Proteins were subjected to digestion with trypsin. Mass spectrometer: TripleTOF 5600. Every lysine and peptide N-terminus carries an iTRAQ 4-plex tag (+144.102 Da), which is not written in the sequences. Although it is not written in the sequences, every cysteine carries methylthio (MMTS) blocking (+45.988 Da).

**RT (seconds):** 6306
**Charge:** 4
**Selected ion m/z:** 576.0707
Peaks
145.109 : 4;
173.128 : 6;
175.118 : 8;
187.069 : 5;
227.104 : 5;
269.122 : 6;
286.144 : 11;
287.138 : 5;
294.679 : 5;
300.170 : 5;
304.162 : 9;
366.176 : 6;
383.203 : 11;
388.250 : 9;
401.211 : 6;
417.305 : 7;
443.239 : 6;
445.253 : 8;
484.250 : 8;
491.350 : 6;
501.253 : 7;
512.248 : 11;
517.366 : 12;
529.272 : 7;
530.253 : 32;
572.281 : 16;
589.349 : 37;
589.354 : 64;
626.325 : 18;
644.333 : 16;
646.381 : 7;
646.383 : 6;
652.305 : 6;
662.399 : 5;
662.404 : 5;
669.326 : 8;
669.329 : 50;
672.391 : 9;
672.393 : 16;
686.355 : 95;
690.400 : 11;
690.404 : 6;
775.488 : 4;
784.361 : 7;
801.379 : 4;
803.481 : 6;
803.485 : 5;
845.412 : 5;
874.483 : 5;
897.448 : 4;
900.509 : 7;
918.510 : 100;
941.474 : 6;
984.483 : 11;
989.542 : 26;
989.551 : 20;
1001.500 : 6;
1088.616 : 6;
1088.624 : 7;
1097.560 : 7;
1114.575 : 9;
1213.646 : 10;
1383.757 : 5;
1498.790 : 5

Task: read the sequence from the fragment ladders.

With a charge of 4+, the precursor at m/z 576.0707 amounts to 2300.254 Da as a neutral molecule.

y series, C-terminal end first, starting from the mass of water plus a proton (19.018):
y1 175.118: +156.100 = R
y2 304.162: +129.044 = E
y 686.355: +382.193 = a gap that this step does not resolve
y 801.379: +115.024 = D
y 1001.500: +200.121 = a gap that fits L/I + S, or T + V (order open)
y 1114.575: +113.075 = L/I
y 1213.646: +99.071 = V
y 1383.757: +170.111 = a gap that fits A + V, or G + L/I (order open)
y 1498.790: +115.033 = D
Delta mass, final y ion to intact peptide (MH+): 802.47 = a gap that this step does not resolve

b ions, from the N-terminus, starting at a proton (1.007):
b1 417.305: +416.298 = K(+144.10) with the terminal +144.10
b3 589.354: +172.049 = a gap that fits D + G (order open)
b4 690.404: +101.050 = T
b5 803.485: +113.081 = L/I
b6 918.510: +115.025 = D
b7 989.551: +71.041 = A
b8 1088.616: +99.065 = V

What the steps support is K[172.049]TLDAVVL[200.121]D[382.193]ER; they leave the rest open. Read L as L or I.

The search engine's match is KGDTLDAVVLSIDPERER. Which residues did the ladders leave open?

Gap 172.049 -> GD (172.048)
Gap 200.121 -> SI (200.116)
Gap 382.193 -> PER (382.196)
The whole peptide comes to 2300.258 Da, against 2300.254 measured.

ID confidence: 99%
Annotation:
intact tag 145.11
y1 175.12
internal-DA 187.07
internal-PE 227.10
y2-NH3 287.14
y2 304.16
internal-PER 383.20
b1 417.31
y3-NH3 443.24
y8++ 501.25
internal-PERE 512.25
y4-NH3 572.28
b3 589.35
a4 662.40
y5-NH3 669.33
b4-H2O 672.39
y5 686.36
b4 690.40
a5 775.49
y6-NH3 784.36
y6 801.38
b5 803.49
y7-NH3 897.45
b6-H2O 900.51
b6 918.51
y8-NH3 984.48
b7 989.55
y8 1001.50
b8 1088.62
y9-NH3 1097.56
y9 1114.58
y10 1213.65
y12 1383.76
y13 1498.79